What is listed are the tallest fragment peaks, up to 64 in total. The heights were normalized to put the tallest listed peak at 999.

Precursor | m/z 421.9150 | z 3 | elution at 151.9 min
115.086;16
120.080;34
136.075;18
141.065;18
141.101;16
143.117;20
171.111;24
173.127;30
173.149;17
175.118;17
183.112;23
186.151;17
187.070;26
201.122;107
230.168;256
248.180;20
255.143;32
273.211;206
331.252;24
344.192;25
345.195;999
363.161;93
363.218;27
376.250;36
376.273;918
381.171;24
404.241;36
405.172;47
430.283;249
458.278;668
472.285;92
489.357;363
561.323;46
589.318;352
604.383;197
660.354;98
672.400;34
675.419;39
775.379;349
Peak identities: 187.070 -> internal-AD, 230.168 -> tag ion, 345.195 -> b1, 376.273 -> y1, 430.283 -> a2, 458.278 -> b2, 489.357 -> y2, 561.323 -> a3, 589.318 -> b3, 604.383 -> y3, 660.354 -> b4, 675.419 -> y4, 775.379 -> b5
Putative IDs:
* [TMT6plex]-DLMADLK[TMT6plex], 99%
Molecular formula: C50[13C]8H100N10[15N]2O16S
Precursor mass error: -6.2 ppm
Share of listed intensity explained: 81%
Backbone bonds with an ion: 6 of 6
Neutral mass: 1262.723 Da
Order not shown by the fragments: none

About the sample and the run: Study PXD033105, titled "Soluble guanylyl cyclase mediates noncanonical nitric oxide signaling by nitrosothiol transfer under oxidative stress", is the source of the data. Species in the dataset: Mus musculus and Rattus norvegicus. Digest: trypsin. What were the spectra measured on? Q Exactive HF.